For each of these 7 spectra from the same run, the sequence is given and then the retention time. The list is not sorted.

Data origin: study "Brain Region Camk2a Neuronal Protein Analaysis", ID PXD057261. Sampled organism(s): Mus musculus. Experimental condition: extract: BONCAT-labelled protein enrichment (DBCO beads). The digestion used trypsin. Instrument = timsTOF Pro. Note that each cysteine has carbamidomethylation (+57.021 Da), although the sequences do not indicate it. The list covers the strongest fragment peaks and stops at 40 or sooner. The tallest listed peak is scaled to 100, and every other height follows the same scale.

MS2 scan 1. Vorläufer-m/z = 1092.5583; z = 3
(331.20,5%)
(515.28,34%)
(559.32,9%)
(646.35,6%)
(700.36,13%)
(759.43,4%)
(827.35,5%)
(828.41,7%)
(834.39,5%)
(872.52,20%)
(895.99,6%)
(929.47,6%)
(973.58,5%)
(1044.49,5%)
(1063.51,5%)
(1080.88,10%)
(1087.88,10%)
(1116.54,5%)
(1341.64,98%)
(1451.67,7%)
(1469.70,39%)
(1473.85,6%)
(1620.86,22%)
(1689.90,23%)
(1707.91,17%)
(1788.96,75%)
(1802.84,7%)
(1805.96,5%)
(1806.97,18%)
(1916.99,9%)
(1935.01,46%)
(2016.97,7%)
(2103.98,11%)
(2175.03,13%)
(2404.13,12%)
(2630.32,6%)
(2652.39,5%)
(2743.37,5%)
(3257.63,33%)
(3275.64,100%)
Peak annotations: 331.20 [y3 +PSK], 515.28 [y5 +PS], 700.36 [y7 +GQ], 828.41 [y8 +Q], 929.47 [y9 +T], 1044.49 [y10 +D], 1341.64 [y13 +PEA], 1469.70 [y14 +Q], 1802.84 [y17 +M(ox)SV], 2016.97 [y19 +TL], 2103.98 [y20 +S], 2175.03 [y21 +A], 2404.13 [y23 +TQ], 2630.32 [y25 +LL], 559.32 [b6], 646.35 [b7 +S], 759.43 [b8 +L], 872.52 [b9 +L], 973.58 [b10 +T], 1473.85 [b15], 1620.86 [b16 +M(ox)], 1707.91 [b17 +S], 1806.97 [b18 +V], 1935.01 [b19 +Q], 1451.67 [y14-H2O], 1689.90 [b17-H2O], 1788.96 [b18-H2O], 1916.99 [b19-H2O], 2743.37 [b27-H2O], 3275.64 [parent]
Proposed peptide: LFGLGASLLTQASTLM(ox)SVQPEADTQGQPSPSK
ID confidence: very high, 99%
Retention time: 29.9 min

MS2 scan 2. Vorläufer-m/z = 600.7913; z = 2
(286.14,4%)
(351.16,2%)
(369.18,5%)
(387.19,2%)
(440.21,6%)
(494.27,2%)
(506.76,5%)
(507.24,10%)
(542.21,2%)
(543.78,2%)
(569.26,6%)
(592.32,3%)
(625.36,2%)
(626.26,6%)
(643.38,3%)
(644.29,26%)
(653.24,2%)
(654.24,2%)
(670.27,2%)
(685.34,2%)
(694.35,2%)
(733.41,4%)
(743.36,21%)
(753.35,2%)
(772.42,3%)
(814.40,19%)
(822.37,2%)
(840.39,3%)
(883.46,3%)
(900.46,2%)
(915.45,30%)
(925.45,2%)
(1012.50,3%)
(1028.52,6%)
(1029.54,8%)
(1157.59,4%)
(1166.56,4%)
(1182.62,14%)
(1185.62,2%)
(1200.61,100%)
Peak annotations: 507.24 [y4], 644.29 [y5 +H], 743.36 [y6 +V], 814.40 [y7 +A], 915.45 [y8 +T], 1028.52 [y9 +L], 286.14 [b3 +DGL], 387.19 [b4 +T], 694.35 [b7 +AVH], 369.18 [b4-H2O], 440.21 [b5-H2O]
Proposed peptide: DGLTAVHCATR
ID confidence: very high, 99%
Retention time: 8.9 min

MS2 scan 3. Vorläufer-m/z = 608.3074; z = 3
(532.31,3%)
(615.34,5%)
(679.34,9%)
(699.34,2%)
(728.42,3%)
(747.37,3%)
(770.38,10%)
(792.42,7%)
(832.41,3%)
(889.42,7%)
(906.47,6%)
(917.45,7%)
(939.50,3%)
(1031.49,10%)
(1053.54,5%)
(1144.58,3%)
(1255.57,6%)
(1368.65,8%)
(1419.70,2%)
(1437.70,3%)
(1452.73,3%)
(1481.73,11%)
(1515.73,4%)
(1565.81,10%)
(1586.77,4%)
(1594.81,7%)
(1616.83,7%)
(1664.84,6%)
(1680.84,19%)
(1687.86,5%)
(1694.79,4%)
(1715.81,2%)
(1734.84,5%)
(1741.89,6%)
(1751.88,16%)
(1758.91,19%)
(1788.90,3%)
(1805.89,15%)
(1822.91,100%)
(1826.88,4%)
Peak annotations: 532.31 [y4], 679.34 [y5 +M(ox)], 792.42 [y6 +L], 906.47 [y7 +N], 1053.54 [y8 +F], 1452.73 [y11 +RQD], 1565.81 [y12 +L], 1680.84 [y13 +D], 1751.88 [y14 +A], 770.38 [b7], 917.45 [b8 +F], 1031.49 [b9 +N], 1144.58 [b10 +L], 615.34 [y5-CH4SO], 1616.83 [y13-CH4SO], 832.41 [y13-NH3++], 1734.84 [y14-NH3], 1822.91 [parent]
Proposed peptide: AADLRQDFNLM(ox)EQKK
ID confidence: very high, 99%
Retention time: 13.0 min

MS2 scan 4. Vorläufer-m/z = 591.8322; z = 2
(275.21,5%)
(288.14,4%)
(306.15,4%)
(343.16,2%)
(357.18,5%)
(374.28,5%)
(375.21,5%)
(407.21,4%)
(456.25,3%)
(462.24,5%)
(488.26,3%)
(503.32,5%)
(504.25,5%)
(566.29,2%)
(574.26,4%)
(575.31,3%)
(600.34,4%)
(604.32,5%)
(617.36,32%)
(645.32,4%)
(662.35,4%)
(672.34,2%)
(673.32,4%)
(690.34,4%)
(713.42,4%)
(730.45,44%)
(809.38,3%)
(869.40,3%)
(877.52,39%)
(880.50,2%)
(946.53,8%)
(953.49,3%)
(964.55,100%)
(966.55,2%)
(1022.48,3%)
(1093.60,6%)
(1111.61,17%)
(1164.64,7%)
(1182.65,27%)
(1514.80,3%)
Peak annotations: 275.21 [y2 +KK], 374.28 [y3 +V], 503.32 [y4 +E], 617.36 [y5 +N], 730.45 [y6 +L], 877.52 [y7 +F], 964.55 [y8 +S], 1111.61 [y9 +F], 306.15 [b3 +AFS], 566.29 [b5 +FL], 809.38 [b7 +NE], 600.34 [y5-NH3], 713.42 [y6-NH3], 946.53 [y8-H2O], 1093.60 [y9-H2O], 288.14 [b3-H2O], 1182.65 [parent], 343.16 [int. NEV], 357.18 [int. LNE], 456.25 [int. LNEV], 462.24 [int. SFLN]
Proposed peptide: AFSFLNEVKK
ID confidence: very high, 99%
Retention time: 18.1 min

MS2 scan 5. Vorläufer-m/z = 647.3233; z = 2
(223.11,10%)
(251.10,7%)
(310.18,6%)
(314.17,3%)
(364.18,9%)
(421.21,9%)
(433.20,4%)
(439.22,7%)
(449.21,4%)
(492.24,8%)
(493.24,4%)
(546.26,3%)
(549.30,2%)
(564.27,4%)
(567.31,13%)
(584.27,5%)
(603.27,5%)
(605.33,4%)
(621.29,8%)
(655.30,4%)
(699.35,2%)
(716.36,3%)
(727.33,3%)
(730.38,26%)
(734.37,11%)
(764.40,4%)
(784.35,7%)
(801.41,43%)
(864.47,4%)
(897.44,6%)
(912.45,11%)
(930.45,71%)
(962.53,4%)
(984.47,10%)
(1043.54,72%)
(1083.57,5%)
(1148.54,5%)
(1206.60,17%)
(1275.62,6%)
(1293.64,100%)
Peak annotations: 310.18 [y2 +YK], 439.22 [y3 +E], 567.31 [y4 +K], 730.38 [y5 +Y], 801.41 [y6 +A], 930.45 [y7 +E], 1043.54 [y8 +L], 1206.60 [y9 +Y], 251.10 [b2 +SY], 564.27 [b5 +LEA], 727.33 [b6 +Y], 984.47 [b8 +KE], 421.21 [y3-H2O], 549.30 [y4-H2O], 912.45 [y7-H2O], 546.26 [b5-H2O], 223.11 [a2], 314.17 [int. LEA], 492.24 [int. EAYK], 584.27 [int. YKEY]
Proposed peptide: SYLEAYKEYK
ID confidence: very high, 99%
Retention time: 12.1 min

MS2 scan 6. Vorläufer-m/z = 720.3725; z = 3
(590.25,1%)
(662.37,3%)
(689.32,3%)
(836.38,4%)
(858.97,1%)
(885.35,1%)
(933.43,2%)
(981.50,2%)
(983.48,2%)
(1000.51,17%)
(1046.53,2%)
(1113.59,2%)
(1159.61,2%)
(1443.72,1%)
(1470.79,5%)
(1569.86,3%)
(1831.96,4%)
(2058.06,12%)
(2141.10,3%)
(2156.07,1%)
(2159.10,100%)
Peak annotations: 1000.51 [y8], 1113.59 [y9 +L], 662.37 [y11++ +PL], 1470.79 [y12 +F], 1569.86 [y13 +V], 858.97 [y14++ +F], 1831.96 [y15 +D], 2058.06 [y17 +PE], 590.25 [b5], 689.32 [b6 +V], 836.38 [b7 +F], 933.43 [b8 +P], 1046.53 [b9 +L], 1159.61 [b10 +L], 983.48 [y8-NH3], 2159.10 [parent]
Proposed peptide: TPEDFVFPLLPNEELRDK
ID confidence: very high, 99%
Retention time: 28.5 min

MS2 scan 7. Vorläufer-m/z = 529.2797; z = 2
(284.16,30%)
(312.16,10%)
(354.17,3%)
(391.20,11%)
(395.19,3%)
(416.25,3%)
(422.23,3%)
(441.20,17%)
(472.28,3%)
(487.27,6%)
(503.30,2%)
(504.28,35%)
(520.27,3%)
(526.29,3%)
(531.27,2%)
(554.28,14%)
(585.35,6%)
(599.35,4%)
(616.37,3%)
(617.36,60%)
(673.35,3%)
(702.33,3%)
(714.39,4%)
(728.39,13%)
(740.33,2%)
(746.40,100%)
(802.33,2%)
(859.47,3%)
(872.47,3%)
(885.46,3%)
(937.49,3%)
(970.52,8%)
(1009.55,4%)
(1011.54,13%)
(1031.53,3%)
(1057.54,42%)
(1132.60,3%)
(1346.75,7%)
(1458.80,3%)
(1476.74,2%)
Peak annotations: 391.20 [y3 +SER], 504.28 [y4 +I], 617.36 [y5 +I], 746.40 [y6 +E], 312.16 [b3 +(pyro)-QLS], 441.20 [b4 +E], 554.28 [b5 +I], 599.35 [y5-H2O], 728.39 [y6-H2O], 284.16 [a3], 526.29 [a5], 520.27 [parent-H2O++]
Proposed peptide: (pyro)-QLSEIISER
ID confidence: high, 95%
Retention time: 20.7 min